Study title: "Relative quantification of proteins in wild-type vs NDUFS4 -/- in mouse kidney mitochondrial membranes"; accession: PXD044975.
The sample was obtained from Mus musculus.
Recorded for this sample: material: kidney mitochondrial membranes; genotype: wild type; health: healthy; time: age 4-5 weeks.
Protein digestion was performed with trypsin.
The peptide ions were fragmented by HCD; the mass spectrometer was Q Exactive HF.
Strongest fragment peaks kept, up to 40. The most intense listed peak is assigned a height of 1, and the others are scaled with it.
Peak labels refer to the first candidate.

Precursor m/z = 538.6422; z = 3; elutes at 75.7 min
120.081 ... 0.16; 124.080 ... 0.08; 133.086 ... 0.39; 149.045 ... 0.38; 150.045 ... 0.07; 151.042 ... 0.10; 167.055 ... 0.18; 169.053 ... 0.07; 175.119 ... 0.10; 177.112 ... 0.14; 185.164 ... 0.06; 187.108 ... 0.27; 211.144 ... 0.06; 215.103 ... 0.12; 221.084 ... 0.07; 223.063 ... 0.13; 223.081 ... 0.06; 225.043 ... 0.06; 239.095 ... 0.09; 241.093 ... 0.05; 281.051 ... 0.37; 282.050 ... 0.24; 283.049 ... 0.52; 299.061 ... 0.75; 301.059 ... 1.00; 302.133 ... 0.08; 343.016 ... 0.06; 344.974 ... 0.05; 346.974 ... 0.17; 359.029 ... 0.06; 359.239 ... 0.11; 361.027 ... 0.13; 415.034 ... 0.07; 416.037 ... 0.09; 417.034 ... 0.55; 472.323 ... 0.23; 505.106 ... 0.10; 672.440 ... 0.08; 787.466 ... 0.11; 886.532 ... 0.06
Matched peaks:
  175.12 y1+
  359.24 y3+
  472.32 y4+
  672.44 y6+
  787.47 y7+
  886.53 y8+
  215.10 b2+
  187.11 a2+
Match: DVLTEAVVDSILAIR
Confidence in the match: high, 90%
Close rivals: none in contention
Molecular formula: C71H124N18O24
Monoisotopic mass: 1612.9036 Da
Error: +0.7 ppm
Source protein: T-complex protein 1 subunit zeta (Cct6a, P80317)
Position in protein: 166-180
Taxon: Mus musculus
Precursor neutral mass: 1612.905 Da
Specificity: one end was not made by the enzyme
Order not fixed by the main ion series: D1-V2, L3-V7, S10-I11, A13-I14